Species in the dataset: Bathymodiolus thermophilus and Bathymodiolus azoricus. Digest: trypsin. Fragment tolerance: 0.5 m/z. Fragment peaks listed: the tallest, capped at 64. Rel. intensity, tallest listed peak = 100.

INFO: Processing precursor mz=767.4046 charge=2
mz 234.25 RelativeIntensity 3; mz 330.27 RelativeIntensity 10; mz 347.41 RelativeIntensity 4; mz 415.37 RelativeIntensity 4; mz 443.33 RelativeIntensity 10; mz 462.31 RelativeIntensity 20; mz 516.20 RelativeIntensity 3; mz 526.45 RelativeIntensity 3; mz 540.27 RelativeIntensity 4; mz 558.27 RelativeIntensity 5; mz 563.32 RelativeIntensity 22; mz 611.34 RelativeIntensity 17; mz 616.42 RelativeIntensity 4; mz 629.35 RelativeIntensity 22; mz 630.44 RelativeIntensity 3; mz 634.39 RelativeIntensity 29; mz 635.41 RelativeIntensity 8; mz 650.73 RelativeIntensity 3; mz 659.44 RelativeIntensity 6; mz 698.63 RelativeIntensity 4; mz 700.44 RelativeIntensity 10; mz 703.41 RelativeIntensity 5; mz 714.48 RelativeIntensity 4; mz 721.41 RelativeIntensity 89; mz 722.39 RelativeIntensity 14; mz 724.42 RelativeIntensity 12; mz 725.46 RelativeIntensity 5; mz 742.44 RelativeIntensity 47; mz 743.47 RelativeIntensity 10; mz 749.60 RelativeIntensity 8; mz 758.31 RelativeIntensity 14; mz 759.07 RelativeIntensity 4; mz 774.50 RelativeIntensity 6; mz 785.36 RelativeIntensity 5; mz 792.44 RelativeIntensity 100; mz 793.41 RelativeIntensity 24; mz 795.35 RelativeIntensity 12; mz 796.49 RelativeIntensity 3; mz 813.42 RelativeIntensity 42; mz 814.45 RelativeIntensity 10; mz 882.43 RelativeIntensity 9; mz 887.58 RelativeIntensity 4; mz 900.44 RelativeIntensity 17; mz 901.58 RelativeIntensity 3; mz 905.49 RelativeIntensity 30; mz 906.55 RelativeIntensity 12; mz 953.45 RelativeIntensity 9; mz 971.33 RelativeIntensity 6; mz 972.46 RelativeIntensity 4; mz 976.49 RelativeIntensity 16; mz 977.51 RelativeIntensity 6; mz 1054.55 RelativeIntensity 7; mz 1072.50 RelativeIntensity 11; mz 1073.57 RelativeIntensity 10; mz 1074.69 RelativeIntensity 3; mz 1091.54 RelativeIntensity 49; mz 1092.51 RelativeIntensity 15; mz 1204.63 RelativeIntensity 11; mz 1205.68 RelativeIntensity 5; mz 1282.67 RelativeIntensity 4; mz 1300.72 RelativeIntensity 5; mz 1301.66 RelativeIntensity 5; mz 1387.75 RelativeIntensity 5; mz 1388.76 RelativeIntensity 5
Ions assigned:
234.25  y(2)
347.41  y(3)
462.31  y(4)
563.32  y(5)
634.39  y(6)
721.41  y(7)
792.44  y(8)
905.49  y(9)
976.49  y(10)
1091.54  y(11)
1204.63  y(12)
659.44  y(13)++
330.27  b(3)
443.33  b(4)
558.27  b(5)
629.35  b(6)
742.44  b(7)
813.42  b(8)
900.44  b(9)
1072.50  b(11)
1387.75  b(14)
616.42  y(6)-H2O
703.41  y(7)-H2O
774.50  y(8)-H2O
887.58  y(9)-H2O
540.27  b(5)-H2O
611.34  b(6)-H2O
724.42  b(7)-H2O
795.35  b(8)-H2O
882.43  b(9)-H2O
953.45  b(10)-H2O
1054.55  b(11)-H2O
1282.67  b(13)-H2O
415.37  a(4)
714.48  a(7)
785.36  a(8)
758.31  parent-H2O++
630.44  b(6) isotope
635.41  y(6) isotope
722.39  y(7) isotope
725.46  b(7)-H2O isotope
743.47  b(7) isotope
793.41  y(8) isotope
796.49  b(8)-H2O isotope
814.45  b(8) isotope
901.58  b(9) isotope
906.55  y(9) isotope
977.51  y(10) isotope
1092.51  y(11) isotope
1205.68  y(12) isotope
1388.76  b(14) isotope
Plausible peptides:
1. SELIDAIASATDLSK	0.99
Modifications: none
Formula: C65H112N16O26
Precursor error: +0.8 ppm
Explained intensity: 92%
Backbone bonds with an ion: 13 of 14
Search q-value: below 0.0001
Observed mass: 1532.795 Da
Order taken from the database: S1-E2